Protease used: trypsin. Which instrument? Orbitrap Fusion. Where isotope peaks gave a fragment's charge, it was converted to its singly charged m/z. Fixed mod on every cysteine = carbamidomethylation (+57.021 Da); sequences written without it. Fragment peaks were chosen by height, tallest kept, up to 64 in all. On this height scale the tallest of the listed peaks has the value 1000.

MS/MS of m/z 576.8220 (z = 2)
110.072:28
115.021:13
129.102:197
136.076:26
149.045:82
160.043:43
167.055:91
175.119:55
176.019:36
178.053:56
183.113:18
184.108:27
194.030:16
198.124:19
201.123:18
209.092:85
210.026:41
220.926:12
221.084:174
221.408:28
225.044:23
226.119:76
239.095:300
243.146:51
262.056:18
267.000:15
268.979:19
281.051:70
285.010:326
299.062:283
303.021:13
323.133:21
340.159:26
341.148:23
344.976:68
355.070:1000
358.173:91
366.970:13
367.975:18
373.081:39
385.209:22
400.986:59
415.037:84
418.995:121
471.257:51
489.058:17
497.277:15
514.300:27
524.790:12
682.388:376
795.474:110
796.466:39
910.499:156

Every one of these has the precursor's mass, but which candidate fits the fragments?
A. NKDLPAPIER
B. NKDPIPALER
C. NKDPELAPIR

Candidate A.

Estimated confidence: 0.99
Fragment assignments: 175.119 is y1 | 514.300 is y4 | 682.388 is y6 | 795.474 is y7 | 910.499 is y8 | 243.146 is b2 | 358.173 is b3 | 471.257 is b4 | 497.277 is y4-NH3 | 226.119 is b2-NH3 | 340.159 is b3-H2O | 341.148 is b3-NH3